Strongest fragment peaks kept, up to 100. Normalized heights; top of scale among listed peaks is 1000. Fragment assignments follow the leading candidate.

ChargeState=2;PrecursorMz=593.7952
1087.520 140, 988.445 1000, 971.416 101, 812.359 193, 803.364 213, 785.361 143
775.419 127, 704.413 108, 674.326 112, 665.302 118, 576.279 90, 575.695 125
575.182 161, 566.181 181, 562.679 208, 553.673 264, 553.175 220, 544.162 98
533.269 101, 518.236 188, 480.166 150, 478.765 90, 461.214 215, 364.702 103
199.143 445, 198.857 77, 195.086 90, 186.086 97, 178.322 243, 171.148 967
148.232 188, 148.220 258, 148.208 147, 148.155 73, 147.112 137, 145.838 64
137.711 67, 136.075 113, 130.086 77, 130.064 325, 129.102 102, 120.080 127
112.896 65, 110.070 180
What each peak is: 461.21 y4, 518.24 y5, 674.33 y7, 803.36 y8, 988.45 y10, 1087.52 y11, 199.14 b2, 785.36 y8-H2O, 971.42 y10-NH3, 171.15 a2, 186.09 internal GQ, 195.09 internal GH, 110.07 H immonium, 120.08 F immonium
Rank 1: VVGQEGVGHFSA
Est. probability: 99%
Molecular formula: C52H79N15O17
Monoisotopic mass: 1185.5778 Da
Precursor mass error: -1.7 ppm
Order not fixed by the main ion series: G3-Q4, G6-V7, H9-A12

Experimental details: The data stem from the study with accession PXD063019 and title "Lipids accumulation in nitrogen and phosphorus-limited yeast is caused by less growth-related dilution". Species in the dataset: Yarrowia lipolytica and Rhodotorula toruloides. Experimental condition: strain: IFO0880; material: cells; method: label-free data-dependent acquisition, Orbitrap Fusion Lumos. The sample was digested using trypsin. Fragmentation type: HCD.